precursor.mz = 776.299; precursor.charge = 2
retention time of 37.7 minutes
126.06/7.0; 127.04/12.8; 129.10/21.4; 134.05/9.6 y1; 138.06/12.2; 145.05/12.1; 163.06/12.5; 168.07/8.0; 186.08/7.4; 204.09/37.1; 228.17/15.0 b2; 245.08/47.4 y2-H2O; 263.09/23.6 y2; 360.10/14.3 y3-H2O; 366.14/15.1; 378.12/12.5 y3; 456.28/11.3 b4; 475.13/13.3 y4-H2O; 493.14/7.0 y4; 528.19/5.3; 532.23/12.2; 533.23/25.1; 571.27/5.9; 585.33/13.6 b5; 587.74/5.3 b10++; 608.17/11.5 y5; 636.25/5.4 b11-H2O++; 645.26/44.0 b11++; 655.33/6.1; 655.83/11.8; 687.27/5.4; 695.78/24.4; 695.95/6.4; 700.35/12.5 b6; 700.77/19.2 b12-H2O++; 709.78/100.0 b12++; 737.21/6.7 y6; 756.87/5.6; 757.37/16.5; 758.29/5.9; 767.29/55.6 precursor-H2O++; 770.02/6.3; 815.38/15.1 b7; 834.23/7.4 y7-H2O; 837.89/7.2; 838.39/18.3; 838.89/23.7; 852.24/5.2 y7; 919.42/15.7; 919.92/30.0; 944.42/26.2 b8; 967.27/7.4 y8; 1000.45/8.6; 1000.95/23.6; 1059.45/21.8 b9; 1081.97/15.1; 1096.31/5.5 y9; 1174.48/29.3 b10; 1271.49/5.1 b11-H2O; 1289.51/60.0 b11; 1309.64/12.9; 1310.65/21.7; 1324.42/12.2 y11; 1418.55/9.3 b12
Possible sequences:
- VKLDEDDEDDDED (confidence 99%)
Modified residues: none
Explained intensity: 58%
Bond coverage: 10 of 12
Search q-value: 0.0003
Protein's organism: Mus musculus
Specificity: one end was not made by the enzyme

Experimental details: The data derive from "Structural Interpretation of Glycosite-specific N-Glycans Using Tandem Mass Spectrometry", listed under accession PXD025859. The sample: organism: Mus musculus; material: brain; treatment: sialidase. Cleavage enzyme: trypsin. Fragmentation was carried out by HCD, with Orbitrap Fusion Lumos as the instrument.